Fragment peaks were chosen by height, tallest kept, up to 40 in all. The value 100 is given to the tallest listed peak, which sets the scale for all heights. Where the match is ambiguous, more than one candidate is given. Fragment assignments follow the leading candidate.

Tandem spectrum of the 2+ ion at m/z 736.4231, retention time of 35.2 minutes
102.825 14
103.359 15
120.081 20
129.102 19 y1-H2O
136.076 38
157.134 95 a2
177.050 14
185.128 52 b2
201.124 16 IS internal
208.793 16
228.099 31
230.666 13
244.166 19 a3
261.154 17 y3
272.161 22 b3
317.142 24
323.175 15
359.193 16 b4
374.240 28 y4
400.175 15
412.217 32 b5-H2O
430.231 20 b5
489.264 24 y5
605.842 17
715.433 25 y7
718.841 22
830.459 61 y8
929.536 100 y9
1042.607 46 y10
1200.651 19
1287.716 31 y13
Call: AISSAIVDLIDLGGK - 99%
Elemental formula: C65H114N16O22
Calculated monoisotopic mass: 1470.8294 Da
Bond coverage: 10 of 14
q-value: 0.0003
Observed mass: 1470.832 Da
Order taken from the database: A1-I2, G13-K15

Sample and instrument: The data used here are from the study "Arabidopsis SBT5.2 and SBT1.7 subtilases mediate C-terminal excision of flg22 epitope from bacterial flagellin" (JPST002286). Conditions of this sample: organism: Arabidopsis thaliana; strain: Columbia; material: native 2D gel piece of submerged culture medium; genotype: wild type; medium: B5 liquid medium with 1% sucrose; extract: in-gel Lys-C/trypsin digest. The peptides come from proteins digested with trypsin. MS/MS on Q Exactive, fragmentation by HCD.